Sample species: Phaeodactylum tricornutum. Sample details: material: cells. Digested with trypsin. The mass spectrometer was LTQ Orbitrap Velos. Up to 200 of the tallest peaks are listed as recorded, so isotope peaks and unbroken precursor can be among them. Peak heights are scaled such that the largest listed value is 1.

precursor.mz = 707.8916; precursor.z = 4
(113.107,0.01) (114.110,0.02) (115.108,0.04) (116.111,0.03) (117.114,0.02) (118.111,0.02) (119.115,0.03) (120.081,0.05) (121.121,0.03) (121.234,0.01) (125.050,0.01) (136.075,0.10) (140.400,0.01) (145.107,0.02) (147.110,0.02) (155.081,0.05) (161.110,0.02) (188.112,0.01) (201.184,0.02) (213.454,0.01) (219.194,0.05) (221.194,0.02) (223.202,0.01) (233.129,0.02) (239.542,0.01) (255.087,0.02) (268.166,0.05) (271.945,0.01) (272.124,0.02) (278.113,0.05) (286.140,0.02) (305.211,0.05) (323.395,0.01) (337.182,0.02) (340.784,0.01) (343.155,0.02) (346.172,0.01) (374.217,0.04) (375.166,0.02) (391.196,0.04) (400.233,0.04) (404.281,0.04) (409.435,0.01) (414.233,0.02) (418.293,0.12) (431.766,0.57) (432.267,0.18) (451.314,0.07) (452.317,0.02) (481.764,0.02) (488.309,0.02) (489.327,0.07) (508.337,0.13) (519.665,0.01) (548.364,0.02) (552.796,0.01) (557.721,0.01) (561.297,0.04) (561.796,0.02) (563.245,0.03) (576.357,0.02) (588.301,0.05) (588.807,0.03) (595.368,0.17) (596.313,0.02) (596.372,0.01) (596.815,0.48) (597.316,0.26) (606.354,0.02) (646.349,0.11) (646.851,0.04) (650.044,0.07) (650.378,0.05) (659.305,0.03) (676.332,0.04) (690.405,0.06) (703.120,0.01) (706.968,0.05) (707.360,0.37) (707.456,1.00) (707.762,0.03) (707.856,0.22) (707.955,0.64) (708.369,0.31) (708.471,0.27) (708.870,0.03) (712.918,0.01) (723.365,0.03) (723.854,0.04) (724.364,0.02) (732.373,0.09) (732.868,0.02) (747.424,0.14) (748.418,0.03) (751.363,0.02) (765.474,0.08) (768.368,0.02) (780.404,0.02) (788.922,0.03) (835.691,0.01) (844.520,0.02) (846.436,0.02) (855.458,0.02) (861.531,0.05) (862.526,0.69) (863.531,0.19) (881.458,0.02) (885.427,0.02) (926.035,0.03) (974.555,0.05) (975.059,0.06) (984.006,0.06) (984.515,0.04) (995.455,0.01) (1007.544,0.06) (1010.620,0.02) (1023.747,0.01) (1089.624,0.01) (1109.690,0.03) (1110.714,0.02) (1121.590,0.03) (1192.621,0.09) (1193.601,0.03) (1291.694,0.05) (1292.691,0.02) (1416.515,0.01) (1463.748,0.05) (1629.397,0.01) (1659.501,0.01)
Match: (+304.21)-IASNGPYNAVGDLYNIPGLSGK(+304.21), probability 99%
Modifications: an iTRAQ 8-plex tag on the N-terminus and an iTRAQ 8-plex tag on K22; Monoisotopic mass: 2827.5330 Da; Neutral mass: 2827.537 Da
Fragment annotation:
reporter ion: 113.107
reporter ion: 114.110
reporter ion: 115.108
reporter ion: 116.111
reporter ion: 117.114
reporter ion: 118.111
reporter ion: 119.115
reporter ion: 121.121
Imm-Y: 136.075
int(GP): 155.081
int(IPG): 268.166
int(VGD): 272.124
int(YN): 278.113
int(GDL): 286.140
whole tag: 305.211
int(PYN): 375.166
int(LYN): 391.196
b1: 418.293
y6^2: 431.766
y6^2 M+1: 432.267
y1: 451.314
y1 M+1: 452.317
y7^2: 488.309
b2: 489.327
y2: 508.337
a3: 548.364
b3: 576.357
y3: 595.368
y3 M+1: 596.372
b4: 690.405
b5: 747.424
y5: 765.474
y6-H2O: 844.520
y6: 862.526
y6 M+1: 863.531
b7: 1007.544
b8: 1121.590
b9: 1192.621
b10: 1291.694
b10 M+1: 1292.691
b12: 1463.748